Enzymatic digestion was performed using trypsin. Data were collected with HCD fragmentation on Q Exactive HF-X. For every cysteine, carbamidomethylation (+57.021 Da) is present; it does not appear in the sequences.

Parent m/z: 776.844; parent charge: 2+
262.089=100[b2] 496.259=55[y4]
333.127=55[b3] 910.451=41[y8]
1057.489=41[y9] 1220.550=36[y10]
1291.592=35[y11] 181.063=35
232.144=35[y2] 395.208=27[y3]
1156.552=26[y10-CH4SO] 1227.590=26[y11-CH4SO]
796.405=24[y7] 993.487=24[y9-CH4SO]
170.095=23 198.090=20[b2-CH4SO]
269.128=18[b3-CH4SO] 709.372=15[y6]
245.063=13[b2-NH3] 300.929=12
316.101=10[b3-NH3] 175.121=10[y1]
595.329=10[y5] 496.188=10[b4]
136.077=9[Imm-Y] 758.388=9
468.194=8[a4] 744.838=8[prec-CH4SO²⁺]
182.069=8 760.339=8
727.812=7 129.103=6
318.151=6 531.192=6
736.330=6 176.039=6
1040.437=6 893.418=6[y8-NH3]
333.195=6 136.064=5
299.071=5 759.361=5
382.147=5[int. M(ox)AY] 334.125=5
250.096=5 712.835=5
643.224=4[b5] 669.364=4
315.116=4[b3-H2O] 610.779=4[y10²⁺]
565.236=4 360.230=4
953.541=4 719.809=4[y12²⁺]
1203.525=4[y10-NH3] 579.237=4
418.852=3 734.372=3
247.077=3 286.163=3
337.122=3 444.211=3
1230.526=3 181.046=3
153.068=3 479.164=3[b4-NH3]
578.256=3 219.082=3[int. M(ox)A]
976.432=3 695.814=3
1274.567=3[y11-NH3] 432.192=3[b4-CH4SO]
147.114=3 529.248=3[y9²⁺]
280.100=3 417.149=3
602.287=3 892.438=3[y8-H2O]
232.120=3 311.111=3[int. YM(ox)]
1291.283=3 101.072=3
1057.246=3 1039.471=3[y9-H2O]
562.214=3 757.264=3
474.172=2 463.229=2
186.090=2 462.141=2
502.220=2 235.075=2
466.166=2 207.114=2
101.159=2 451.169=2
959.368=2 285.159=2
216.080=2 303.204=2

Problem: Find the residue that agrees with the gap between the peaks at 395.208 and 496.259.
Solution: With a residue mass of 101.048, threonine (T) matches the gap of 101.051.

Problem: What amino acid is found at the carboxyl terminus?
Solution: Arginine, symbol R.

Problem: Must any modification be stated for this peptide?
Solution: Yes, the peptide bears oxidation on M2 and oxidation on M5.

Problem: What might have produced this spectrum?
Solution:
  NM(ox)AYM(ox)NSNVTYGR (99%)

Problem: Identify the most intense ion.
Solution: At m/z 262.089 the ion is b2, which denotes the first 2 residues (NM), charge 1+.